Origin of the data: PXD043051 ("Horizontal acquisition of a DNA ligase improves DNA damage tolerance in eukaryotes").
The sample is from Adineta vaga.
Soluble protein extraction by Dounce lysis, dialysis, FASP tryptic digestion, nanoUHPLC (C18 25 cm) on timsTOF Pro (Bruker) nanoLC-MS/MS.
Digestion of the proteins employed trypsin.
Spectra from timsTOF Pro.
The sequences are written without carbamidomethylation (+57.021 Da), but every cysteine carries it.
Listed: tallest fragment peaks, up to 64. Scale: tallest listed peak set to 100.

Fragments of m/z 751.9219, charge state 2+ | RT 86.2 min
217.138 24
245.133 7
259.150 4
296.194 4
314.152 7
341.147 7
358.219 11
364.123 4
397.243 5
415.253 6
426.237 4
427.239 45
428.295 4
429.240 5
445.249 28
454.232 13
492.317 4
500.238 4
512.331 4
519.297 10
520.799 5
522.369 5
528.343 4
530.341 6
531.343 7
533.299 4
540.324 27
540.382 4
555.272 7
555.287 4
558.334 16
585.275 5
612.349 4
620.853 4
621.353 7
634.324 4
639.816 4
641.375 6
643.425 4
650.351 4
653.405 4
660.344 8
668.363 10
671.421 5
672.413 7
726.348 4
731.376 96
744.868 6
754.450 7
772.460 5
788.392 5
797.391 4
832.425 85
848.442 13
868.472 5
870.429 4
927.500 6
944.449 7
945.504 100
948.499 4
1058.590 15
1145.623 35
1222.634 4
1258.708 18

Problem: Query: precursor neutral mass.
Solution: From (m/z − 1.00728) × 2 we get 1501.829 Da.

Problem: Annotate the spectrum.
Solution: 519.297 (y4); 634.324 (y5 +D); 731.376 (y6 +P); 832.425 (y7 +T); 945.504 (y8 +L); 1058.590 (y9 +I); 1145.623 (y10 +S); 1258.708 (y11 +L); 245.133 (b2 +ML); 358.219 (b3 +L); 445.249 (b4 +S); 558.334 (b5 +I); 671.421 (b6 +L); 772.460 (b7 +T); 927.500 (y8-H2O); 520.799 (y9-H2O^2); 620.853 (y11-H2O^2); 621.353 (y11-NH3^2); 427.239 (b4-H2O); 540.324 (b5-H2O); 653.405 (b6-H2O); 754.450 (b7-H2O); 217.138 (a2); 530.341 (a5); 643.425 (a6); 341.147 (internal PDQ); 415.253 (internal SILT); 454.232 (internal PDQI); 585.275 (internal PDQIM)

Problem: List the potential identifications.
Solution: MLLSILTPDQIMK
Probability correct: 99%
Other possibilities: none found

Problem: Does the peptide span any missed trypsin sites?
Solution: Missed cleavages: none.

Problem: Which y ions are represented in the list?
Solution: y4, y5, y6, y7, y8, y9, y10 and y11.